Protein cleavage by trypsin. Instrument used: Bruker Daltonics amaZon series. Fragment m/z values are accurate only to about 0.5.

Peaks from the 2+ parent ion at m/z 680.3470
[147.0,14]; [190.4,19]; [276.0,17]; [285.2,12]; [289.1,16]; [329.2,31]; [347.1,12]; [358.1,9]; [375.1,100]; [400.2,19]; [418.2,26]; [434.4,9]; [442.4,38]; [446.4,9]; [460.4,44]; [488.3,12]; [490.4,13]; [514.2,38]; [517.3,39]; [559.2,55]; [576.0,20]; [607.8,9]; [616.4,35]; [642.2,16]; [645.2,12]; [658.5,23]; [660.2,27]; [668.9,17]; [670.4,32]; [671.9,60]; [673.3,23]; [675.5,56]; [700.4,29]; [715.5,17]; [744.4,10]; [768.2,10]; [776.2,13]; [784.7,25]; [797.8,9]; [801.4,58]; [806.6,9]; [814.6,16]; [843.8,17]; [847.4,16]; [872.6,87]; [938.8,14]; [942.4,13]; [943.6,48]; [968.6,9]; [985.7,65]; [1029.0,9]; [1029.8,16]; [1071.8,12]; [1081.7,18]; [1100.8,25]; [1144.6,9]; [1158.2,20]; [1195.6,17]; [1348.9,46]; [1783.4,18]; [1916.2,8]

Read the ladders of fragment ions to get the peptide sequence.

The neutral mass calculated from the precursor m/z 680.3470 and charge 2+ is 1358.679 Da.

From a start of water plus a proton (19.018), the y ions read from the C-terminal end:
y1 147.0: +128.0 = K/Q
y3 289.1: +142.1 = a gap consistent with A + A
y4 418.2: +129.1 = E
y5 517.3: +99.1 = V
y6 616.4: +99.1 = V
y7 673.3: +56.9 = G
y8 801.4: +128.1 = K/Q
y9 872.6: +71.2 = A
y10 985.7: +113.1 = L/I
MH+ minus the last y ion: 374.0 = a gap that this step does not resolve

b ladder (N-terminus first), start = proton (1.007):
b2 276.0: +275.0 = perhaps C(+57.02) + D, or F + K/Q, or K/Q + M(+15.99) (order unknown)
b3 375.1: +99.1 = V
b4 488.3: +113.2 = L/I
b5 559.2: +70.9 = A
b7 744.4: +185.2 = perhaps A + N, or G + K/Q (order unknown)
b9 942.4: +198.0 = perhaps P + T, or V + V (order unknown)

Reading, N- to C-terminus: [275.0 Da]VLA(K/Q)GVVE[142.1 Da](K/Q) (unresolved stretches are given as masses). L stands for leucine or isoleucine, which have the same mass.

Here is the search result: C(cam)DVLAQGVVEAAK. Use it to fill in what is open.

275.0 Da is C(cam)D, whose residues add up to 275.058.
142.1 Da is AA, whose residues add up to 142.074.
Total: 1358.686 Da calculated, 1358.679 Da from the precursor.

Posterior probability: 99%
Ions assigned:
147.0	y(1)
276.0	b(2)
289.1	y(3)
347.1	a(3)
358.1	b(3)-17
375.1	b(3)
400.2	y(4)-18
418.2	y(4)
488.3	b(4)
517.3	y(5)
559.2	b(5)
616.4	y(6)
673.3	y(7)
744.4	b(7)
801.4	y(8)
872.6	y(9)
942.4	b(9)
968.6	y(10)-17
985.7	y(10)
1195.6	b(12)-18